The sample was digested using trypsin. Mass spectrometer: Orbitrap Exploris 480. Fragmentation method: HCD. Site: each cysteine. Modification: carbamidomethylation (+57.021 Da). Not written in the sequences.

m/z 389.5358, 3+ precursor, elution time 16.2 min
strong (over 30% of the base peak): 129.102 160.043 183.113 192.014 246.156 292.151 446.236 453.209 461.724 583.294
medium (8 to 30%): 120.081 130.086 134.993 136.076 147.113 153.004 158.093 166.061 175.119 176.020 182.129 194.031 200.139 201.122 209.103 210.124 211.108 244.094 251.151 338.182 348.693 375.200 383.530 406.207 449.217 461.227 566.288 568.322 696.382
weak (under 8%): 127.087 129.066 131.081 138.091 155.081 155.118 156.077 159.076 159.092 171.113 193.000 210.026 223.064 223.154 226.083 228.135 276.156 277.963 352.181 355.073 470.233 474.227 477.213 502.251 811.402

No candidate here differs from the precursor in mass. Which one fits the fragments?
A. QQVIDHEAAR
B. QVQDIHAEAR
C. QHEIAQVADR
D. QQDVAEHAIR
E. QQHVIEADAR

Selected: B, QVQDIHAEAR.

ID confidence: 0.99
Marked peaks: 292.151 y5++, 446.236 y4, 461.724 y8-NH3++, 246.156 y2, 583.294 y5, 453.209 b4-H2O, 175.119 y1, 348.693 y6++, 383.530 parent-H2O+++, 200.139 a2, 461.227 b8++, 375.200 y3, 566.288 b5-H2O, 210.124 b2-H2O, 406.207 y7++, 338.182 b3-H2O, 251.151 internal IH, 211.108 b2-NH3, 209.103 internal HA, 244.094 internal QD, 696.382 y6, 158.093 y1-NH3, 470.233 y8++, 352.181 b6-H2O++, 811.402 y7, 228.135 b2, 223.154 internal IH-CO